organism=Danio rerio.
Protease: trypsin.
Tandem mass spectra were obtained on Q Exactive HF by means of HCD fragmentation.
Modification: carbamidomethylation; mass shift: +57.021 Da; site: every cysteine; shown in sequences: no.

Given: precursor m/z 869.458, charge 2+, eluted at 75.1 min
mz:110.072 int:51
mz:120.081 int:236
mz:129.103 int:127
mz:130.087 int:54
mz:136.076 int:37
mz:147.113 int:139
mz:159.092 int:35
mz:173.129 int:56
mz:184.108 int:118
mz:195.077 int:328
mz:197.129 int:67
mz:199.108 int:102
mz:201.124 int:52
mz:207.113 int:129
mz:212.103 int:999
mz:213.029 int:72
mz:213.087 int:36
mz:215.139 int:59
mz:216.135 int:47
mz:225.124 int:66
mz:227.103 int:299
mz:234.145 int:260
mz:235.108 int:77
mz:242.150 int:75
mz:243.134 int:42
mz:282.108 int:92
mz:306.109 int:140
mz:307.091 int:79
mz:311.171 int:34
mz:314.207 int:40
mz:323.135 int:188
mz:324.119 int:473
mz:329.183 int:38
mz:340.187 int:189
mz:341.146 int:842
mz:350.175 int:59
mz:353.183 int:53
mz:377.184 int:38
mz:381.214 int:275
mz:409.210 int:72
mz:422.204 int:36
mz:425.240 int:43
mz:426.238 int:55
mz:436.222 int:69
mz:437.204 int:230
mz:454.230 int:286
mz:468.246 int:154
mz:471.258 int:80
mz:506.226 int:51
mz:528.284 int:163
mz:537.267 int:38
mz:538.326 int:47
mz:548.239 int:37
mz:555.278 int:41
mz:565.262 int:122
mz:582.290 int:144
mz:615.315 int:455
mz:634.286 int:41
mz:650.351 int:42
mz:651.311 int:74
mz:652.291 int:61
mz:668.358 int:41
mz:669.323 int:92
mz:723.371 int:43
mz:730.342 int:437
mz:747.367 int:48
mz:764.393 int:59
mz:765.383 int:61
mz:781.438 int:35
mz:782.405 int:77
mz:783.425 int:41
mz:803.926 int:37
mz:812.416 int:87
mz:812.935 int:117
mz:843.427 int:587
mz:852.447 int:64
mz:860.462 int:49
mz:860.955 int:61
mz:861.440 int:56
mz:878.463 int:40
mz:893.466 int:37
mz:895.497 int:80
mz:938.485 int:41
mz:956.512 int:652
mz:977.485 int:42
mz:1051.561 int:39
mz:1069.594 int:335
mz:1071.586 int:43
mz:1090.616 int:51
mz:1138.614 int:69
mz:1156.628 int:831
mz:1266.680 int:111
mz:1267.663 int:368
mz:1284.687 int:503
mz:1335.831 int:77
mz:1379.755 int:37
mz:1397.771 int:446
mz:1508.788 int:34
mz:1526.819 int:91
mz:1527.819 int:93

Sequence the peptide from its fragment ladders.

With m/z 869.458 and charge 2+, the precursor has a neutral mass of 1736.901 Da.

y ions, from the C-terminus, starting at water plus a proton (19.018):
y1 147.113: +128.095 = K
y2 234.145: +87.032 = S
y3 381.214: +147.069 = F
y4 528.284: +147.070 = F
y5 615.315: +87.031 = S
y6 730.342: +115.027 = D
y7 843.427: +113.085 = L/I
y8 956.512: +113.085 = L/I
y9 1069.594: +113.082 = L/I
y10 1156.628: +87.034 = S
y11 1284.687: +128.059 = Q
y12 1397.771: +113.084 = L/I
y13 1526.819: +129.048 = E
Gap from the last y ion to MH+: 211.09 = perhaps N + P (order unknown)

Take a proton (1.007) as the start and read the b series from the N-terminus:
b2 212.103: +211.096 = perhaps N + P (order unknown)
b3 341.146: +129.043 = E
b4 454.230: +113.084 = L/I
b5 582.290: +128.060 = Q
b6 669.323: +87.033 = S
b7 782.405: +113.082 = L/I
b8 895.497: +113.092 = L/I

These singly charged ions give only part of the sequence: [211.096 Da]ELQSLLLDSFFSK. L stands for leucine or isoleucine, which have the same mass.

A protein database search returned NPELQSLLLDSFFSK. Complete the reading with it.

211.096 = NP (calculated 211.096)
Whole peptide: calculated 1736.899 Da, measured 1736.901.

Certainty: 99%
Peak assignments:
imm F: 120.081
y1-H2O: 129.103
y1-NH3: 130.087
y1: 147.113
int(SL-CO): 173.129
a2: 184.108
b2-NH3: 195.077
int(PE-CO): 199.108
int(SL): 201.124
int(SF-CO): 207.113
b2: 212.103
int(EL-CO): 215.139
y2-H2O: 216.135
int(EL-H2O): 225.124
int(PE): 227.103
y2: 234.145
int(SF): 235.108
int(LQ): 242.150
int(EL): 243.134
int(LQS-H2O): 311.171
int(SLL): 314.207
b3-H2O: 323.135
b3-NH3: 324.119
int(LQS): 329.183
int(PEL): 340.187
b3: 341.146
y3: 381.214
a4: 426.238
b4-H2O: 436.222
b4-NH3: 437.204
b4: 454.230
int(PELQ): 468.246
y4: 528.284
int(PELQS): 555.278
b5-NH3: 565.262
b5: 582.290
y5: 615.315
b6-H2O: 651.311
b6-NH3: 652.291
b6: 669.323
y6: 730.342
b7-H2O: 764.393
b7-NH3: 765.383
b7: 782.405
y14-NH3++: 803.926
y7: 843.427
b8-NH3: 878.463
b8: 895.497
y8: 956.512
y9: 1069.594
y10-H2O: 1138.614
y10: 1156.628
y11-H2O: 1266.680
y11-NH3: 1267.663
y11: 1284.687
y12-H2O: 1379.755
y12: 1397.771
y13: 1526.819
y13 13C: 1527.819